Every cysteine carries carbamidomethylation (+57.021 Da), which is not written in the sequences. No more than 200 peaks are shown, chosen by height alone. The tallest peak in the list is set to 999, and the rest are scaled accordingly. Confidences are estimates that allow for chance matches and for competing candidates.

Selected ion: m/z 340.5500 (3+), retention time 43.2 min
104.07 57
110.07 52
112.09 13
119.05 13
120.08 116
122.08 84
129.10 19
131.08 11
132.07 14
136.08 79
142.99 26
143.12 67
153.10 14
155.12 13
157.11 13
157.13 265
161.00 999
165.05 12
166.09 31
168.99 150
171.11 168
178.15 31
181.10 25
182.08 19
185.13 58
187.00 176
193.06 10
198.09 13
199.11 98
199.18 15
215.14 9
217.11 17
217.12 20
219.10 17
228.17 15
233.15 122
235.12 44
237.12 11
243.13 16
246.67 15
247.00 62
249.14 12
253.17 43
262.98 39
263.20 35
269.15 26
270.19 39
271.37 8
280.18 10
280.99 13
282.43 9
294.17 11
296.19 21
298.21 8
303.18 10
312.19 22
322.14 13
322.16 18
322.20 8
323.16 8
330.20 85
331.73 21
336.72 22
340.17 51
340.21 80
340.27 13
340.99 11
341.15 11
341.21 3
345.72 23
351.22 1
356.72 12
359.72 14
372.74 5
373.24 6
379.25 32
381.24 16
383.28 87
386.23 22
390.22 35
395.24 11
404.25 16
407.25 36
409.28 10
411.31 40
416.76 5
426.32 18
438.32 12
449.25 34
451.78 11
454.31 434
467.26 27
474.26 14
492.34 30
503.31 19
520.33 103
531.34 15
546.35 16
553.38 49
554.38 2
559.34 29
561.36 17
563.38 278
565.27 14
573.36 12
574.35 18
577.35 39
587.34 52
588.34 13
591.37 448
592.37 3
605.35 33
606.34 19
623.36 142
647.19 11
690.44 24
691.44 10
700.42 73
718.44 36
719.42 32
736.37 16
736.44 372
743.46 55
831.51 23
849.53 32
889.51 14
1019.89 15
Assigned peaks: y2 at 233.15, y3 at 330.20, y4 at 467.26, y5 at 623.36, y6 at 736.44, y7 at 849.53, b2 at 171.11, b5 at 553.38, b6 at 690.44, b6 2+ at 345.72, y2-H2O at 215.14, y3-H2O at 312.19, y4-H2O at 449.25, y5-H2O at 605.35, y5-NH3 at 606.34, y5-H2O 2+ at 303.18, y6-H2O at 718.44, y6-NH3 at 719.42, y6-H2O 2+ at 359.72, y7-H2O at 831.51, y8-H2O 2+ at 451.78, b2-H2O at 153.10, b6-H2O 2+ at 336.72, a2 at 143.12, AIL internal at 298.21, ILR internal at 383.28, LRH internal at 407.25, AILR internal at 454.31, ILRH internal at 520.33, imm. H at 110.07, imm. R-NH3 at 112.09, b5 M+1 at 554.38, b6 M+1 at 691.44
Interpretation: VAILRHPTL
Estimated probability: 99%
Modifications: none | Molecular formula: C47H82N14O11 | Matched intensity: 32% | Protein match: Nucleolar pre-ribosomal-associated protein 1 (URB1, O60287) | Location: 1011-1019 | Measured neutral mass: 1018.628 Da

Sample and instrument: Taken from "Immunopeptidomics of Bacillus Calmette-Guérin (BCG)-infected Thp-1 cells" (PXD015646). The sample: organism: Homo sapiens infected with Mycobacterium bovis BCG; strain: THP-1; material: macrophage-like cells (PMA-differentiated); treatment: infection with BCG-GFP; extract: HLA class I-bound peptides (W6/32 immunoprecipitation); fraction: pooled odd HPLC fractions. Digestion: none; peptides measured without protease treatment. Measurements were performed with Orbitrap Fusion Lumos as the instrument.